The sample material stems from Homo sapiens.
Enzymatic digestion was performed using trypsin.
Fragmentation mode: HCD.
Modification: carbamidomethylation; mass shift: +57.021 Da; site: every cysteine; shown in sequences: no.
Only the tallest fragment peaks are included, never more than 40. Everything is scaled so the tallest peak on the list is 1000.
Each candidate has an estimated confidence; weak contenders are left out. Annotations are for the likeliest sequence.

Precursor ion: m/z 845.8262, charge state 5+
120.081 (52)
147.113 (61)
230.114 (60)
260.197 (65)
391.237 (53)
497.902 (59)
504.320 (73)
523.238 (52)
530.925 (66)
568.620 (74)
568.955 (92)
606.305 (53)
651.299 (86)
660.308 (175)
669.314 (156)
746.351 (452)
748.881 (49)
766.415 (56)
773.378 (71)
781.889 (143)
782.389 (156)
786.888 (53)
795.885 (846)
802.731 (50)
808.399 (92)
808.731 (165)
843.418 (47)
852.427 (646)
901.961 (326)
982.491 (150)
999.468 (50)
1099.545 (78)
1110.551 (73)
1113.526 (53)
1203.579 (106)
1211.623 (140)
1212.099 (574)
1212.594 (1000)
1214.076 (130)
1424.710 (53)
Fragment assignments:
120.081 immonium F
147.113 y1
230.114 int(TQ)
260.197 y2
391.237 y3
497.902 b14+++
504.320 y4
523.238 b4
530.925 b15+++
568.620 b16+++
568.955 b16+++ isotope
606.305 y10++
669.314 b12++
746.351 b14++
766.415 y6
773.378 b6
795.885 b15++
808.399 y22+++
808.731 y22+++ isotope
843.418 b16-H2O++
852.427 b16++
901.961 b17++
982.491 y8
1110.551 y9
1203.579 y22-NH3++
1212.099 y22++
1212.594 y22++ isotope
1424.710 y13
Peptide call: HRNDHLTSTTSSPGVIVPESSENKNLGGVTQESFDLMIK (0.90)
Formula: C179H290N52O64S
Monoisotopic mass: 4224.0757 Da
Mass error: +4.5 ppm
Species: Homo sapiens
Residues whose order the peaks leave open: H1-D4, H5-L6, T7-S12, P13-G14, P18-L26, G27-V29, E32-S33, F34-D35